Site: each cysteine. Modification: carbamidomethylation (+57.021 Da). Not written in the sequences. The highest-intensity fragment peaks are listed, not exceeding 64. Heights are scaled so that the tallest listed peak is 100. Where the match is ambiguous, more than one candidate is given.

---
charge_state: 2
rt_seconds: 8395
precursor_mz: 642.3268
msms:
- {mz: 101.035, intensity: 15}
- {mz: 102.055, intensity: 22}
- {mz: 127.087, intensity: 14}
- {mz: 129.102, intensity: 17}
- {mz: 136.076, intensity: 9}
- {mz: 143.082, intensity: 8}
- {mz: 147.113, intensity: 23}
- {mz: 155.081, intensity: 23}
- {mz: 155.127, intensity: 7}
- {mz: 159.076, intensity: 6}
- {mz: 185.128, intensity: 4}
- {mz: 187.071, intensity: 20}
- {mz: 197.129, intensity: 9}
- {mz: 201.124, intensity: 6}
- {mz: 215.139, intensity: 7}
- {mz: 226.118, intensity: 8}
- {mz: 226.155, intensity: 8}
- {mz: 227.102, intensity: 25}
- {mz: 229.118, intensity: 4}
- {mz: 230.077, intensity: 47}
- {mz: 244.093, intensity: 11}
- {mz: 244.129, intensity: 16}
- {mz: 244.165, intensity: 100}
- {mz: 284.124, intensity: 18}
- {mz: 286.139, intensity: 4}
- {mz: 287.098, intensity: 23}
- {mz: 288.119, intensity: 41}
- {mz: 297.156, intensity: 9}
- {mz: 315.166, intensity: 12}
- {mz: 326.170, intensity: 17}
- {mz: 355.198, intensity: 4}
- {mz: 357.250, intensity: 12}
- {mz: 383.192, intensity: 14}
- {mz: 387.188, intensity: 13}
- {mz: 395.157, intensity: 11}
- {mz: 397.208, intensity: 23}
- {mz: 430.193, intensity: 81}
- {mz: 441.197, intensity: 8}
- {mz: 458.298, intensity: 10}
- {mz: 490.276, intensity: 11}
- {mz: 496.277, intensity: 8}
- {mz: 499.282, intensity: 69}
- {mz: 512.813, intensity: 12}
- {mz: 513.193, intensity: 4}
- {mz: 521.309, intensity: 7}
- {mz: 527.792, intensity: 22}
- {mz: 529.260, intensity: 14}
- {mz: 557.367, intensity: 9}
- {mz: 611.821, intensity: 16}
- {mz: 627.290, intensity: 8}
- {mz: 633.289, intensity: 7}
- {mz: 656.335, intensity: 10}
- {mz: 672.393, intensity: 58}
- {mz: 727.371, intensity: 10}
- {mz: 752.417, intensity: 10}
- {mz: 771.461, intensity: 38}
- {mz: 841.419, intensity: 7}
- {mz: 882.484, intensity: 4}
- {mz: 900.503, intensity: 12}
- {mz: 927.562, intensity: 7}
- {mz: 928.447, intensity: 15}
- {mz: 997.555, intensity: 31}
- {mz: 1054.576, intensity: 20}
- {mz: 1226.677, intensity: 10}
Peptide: [+43.0058]-GEGPEVDVTLPK, secure
Modified residues: carbamylation on the N-terminus
Elemental formula: C55H90N14O21
Monoisotopic mass: 1282.6405 Da
Organism: Homo sapiens
Observed mass: 1282.639 Da
Residues whose order the peaks leave open: none
Ions assigned:
  244.165 y2
  499.282 y9^2
  672.393 y6
  230.077 b2
  771.461 y7
  997.555 y9
  227.102 int(PE)
  287.098 b3
  155.081 int(GP)
  147.113 y1
  102.055 imm E
  527.792 y10^2
  187.071 int(EG)
  1054.576 y10
  284.124 int(EGP)
  326.170 int(PEV)
  129.102 y1-18
  101.035 b1
  127.087 int(GP-28)
  383.192 int(GPEV)
  900.503 y8
  357.250 y3
  490.276 y9-18^2
  458.298 y4
  557.367 y5
  197.129 int(TL-18)
  441.197 int(PEVD)
  226.155 y2-18
  215.139 int(TL)
  159.076 int(EG-28)
  201.124 int(VT)
  882.484 y8-18
  229.118 int(EV)
  513.193 b5

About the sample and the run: Taxonomy: Homo sapiens. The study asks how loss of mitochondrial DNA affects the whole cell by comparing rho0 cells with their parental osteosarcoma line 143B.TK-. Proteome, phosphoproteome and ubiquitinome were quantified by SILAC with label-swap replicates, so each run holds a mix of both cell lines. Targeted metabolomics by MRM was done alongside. Recorded for this sample: material: cells; strain: 143B.TK- and its rho0 derivative (mixed); method: SILAC labelling, Q Exactive; silac mix: rho0 cells versus parental 143B.TK- cells. Cleaved with trypsin. Fragmented using HCD.